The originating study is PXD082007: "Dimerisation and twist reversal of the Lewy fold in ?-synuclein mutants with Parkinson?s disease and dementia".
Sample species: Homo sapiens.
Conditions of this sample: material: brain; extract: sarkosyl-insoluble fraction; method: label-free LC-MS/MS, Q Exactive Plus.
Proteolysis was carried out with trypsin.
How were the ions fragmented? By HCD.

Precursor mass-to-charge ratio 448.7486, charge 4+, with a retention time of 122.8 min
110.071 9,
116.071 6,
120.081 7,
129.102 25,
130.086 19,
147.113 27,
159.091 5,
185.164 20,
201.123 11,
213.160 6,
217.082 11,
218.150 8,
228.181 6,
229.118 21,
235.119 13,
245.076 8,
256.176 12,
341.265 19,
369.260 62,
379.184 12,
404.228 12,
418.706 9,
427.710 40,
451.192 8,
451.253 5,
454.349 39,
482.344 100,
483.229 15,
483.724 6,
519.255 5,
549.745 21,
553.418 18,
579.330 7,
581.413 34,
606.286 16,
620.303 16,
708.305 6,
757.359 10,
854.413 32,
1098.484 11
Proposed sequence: RVLLVIDEPHTDWAK (confidence 99%)
Error: -1.5 ppm | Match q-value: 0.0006 | Source protein: Synapsin-1 (SYN1, P17600)
Assignments:
110.071 9 imm H,
116.071 6 ?,
120.081 7 b2-NH3++,
129.102 25 y1-H2O,
130.086 19 y1-NH3,
147.113 27 y1,
159.091 5 imm W,
185.164 20 int(VL-CO),
201.123 11 y2-NH3,
213.160 6 int(VL),
217.082 11 int(TD),
218.150 8 y2,
228.181 6 a2,
229.118 21 int(ID),
235.119 13 int(PH),
245.076 8 int(DE),
256.176 12 b2,
341.265 19 a3,
369.260 62 b3,
379.184 12 y6++,
404.228 12 y3,
418.706 9 y7-H2O++,
427.710 40 y7++,
451.192 8 int(PHTD),
451.253 5 ?,
454.349 39 a4,
482.344 100 b4,
483.229 15 y8-H2O++,
483.724 6 ?,
519.255 5 y4,
549.745 21 y9++,
553.418 18 a5,
579.330 7 ?,
581.413 34 b5,
606.286 16 y10++,
620.303 16 y5,
708.305 6 int(PHTDWA),
757.359 10 y6,
854.413 32 y7,
1098.484 11 y9